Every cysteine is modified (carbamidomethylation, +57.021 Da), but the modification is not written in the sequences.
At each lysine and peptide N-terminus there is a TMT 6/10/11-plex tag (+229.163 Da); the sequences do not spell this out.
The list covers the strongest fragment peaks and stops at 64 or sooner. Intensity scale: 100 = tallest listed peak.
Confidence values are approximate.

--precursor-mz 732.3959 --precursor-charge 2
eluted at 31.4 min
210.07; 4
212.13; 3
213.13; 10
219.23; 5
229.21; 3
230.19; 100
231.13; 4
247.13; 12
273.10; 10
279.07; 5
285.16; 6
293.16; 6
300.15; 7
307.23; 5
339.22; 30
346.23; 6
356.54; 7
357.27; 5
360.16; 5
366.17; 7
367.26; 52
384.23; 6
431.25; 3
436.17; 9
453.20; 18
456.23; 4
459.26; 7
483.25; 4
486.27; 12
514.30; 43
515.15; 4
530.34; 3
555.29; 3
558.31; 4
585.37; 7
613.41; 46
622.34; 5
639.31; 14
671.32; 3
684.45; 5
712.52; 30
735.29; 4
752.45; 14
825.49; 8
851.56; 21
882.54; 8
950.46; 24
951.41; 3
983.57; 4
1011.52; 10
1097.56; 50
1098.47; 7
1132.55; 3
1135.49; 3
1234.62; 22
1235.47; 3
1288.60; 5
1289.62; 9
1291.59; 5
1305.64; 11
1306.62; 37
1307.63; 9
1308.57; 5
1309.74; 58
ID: HFVVLGEYDR
Match probability: 99%
Modifications: only the fixed ones
Elemental formula: C65[13C]4H103N16[15N]O18
Theoretical neutral mass: 1462.7772 Da
Intensity explained: 53%
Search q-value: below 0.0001
Protein match: Chymopasin (Ctrl, Q9ER05)
Location: 83-92
Taxon: Mus musculus
Observed mass: 1462.777 Da
Order not fixed by the main ion series: Y8-D9
Fragment assignments:
273.10  y2-NH3
339.22  a1
367.26  b1
436.17  y3-NH3
453.20  y3
486.27  a2
514.30  b2
515.15  b2 isotope
585.37  a3
613.41  b3
622.34  y5-NH3
639.31  y5
684.45  a4
712.52  b4
735.29  y6-NH3
752.45  y6
825.49  b5
851.56  y7
882.54  b6
950.46  y8
951.41  y8 isotope
983.57  a7
1011.52  b7
1097.56  y9
1098.47  y9 isotope
1289.62  b9

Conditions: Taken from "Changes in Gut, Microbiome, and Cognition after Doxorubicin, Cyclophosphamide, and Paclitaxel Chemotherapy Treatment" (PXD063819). The biological material was derived from Mus musculus. Proteins were cut into peptides with trypsin. Data acquired on Orbitrap Eclipse. The fragment scans are low resolution (about ±0.5 m/z).